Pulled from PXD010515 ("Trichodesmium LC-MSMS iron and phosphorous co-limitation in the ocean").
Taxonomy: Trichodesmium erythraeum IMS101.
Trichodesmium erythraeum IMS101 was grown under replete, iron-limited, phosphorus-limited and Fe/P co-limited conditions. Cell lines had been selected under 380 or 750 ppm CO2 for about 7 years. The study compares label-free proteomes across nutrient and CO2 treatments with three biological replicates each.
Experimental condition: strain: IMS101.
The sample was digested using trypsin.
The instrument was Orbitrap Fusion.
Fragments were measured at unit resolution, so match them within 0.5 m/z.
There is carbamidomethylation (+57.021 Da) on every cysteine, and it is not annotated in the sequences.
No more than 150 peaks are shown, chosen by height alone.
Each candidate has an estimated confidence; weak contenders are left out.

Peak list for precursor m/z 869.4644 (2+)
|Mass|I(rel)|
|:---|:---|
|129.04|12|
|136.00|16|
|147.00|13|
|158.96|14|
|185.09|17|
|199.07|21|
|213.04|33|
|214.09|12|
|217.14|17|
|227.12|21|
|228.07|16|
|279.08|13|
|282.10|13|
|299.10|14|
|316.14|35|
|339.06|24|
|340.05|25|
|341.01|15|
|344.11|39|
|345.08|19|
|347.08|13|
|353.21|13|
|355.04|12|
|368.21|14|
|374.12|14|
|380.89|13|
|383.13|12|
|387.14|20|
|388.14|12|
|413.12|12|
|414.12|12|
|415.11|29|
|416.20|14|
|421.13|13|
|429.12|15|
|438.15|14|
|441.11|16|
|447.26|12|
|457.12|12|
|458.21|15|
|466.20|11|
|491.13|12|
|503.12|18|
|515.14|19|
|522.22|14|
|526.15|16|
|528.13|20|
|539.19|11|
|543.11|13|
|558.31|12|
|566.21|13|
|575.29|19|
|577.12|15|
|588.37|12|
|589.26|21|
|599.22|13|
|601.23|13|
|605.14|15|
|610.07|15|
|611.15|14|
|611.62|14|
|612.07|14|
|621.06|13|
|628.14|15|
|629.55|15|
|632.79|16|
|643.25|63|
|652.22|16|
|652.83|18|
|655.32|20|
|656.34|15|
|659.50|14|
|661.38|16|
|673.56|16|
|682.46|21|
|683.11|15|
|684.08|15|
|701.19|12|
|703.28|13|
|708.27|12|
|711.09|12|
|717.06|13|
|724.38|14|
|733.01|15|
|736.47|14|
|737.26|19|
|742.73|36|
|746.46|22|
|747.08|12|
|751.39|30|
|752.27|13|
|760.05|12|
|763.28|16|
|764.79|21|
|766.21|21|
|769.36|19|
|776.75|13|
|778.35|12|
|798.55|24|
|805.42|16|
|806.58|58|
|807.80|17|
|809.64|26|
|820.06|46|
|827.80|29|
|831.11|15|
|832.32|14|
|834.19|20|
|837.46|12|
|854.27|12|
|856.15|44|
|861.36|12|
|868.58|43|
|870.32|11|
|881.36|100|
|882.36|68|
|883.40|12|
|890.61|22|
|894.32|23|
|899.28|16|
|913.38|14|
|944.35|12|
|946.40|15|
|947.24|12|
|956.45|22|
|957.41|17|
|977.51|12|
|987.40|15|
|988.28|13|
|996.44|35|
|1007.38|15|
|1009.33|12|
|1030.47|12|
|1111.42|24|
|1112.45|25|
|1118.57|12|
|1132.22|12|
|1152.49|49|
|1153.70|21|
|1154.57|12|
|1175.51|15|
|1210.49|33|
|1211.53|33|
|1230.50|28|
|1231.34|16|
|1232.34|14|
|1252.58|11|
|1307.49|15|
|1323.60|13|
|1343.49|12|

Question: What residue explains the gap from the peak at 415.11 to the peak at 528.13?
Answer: Peak-to-peak difference 113.02; matches leucine or isoleucine (L/I), residue mass 113.08.

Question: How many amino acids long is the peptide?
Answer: It contains 16 residues.

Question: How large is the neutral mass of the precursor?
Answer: A neutral mass of 1736.914 Da follows from (m/z − 1.00728) × 2.

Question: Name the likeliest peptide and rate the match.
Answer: IVMAIVDDPEGPLNVR
Confidence: 99%

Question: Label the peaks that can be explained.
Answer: y8 881.36 | y8 iso1 882.36 | b3 344.11 | y9 996.44 | a3 316.14 | b2 213.04 | y11 1210.49 | b4 415.11 | y10 1111.42 | y6 655.32 | a4 387.14 | b5 528.13 | a2 185.09 | b7-H2O 724.38 | y12 1323.60 | y3 388.14

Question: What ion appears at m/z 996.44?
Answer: m/z 996.44 is due to y9, that is, the last 9 residues (DPEGPLNVR), charge 1+.

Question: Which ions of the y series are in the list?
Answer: y3, y6, y8, y9, y10, y11 and y12.

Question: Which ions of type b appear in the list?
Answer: b2, b3, b4 and b5.

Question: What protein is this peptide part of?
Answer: SH3, type 3 (Tery_0710, Q118D0), residues 84 to 99.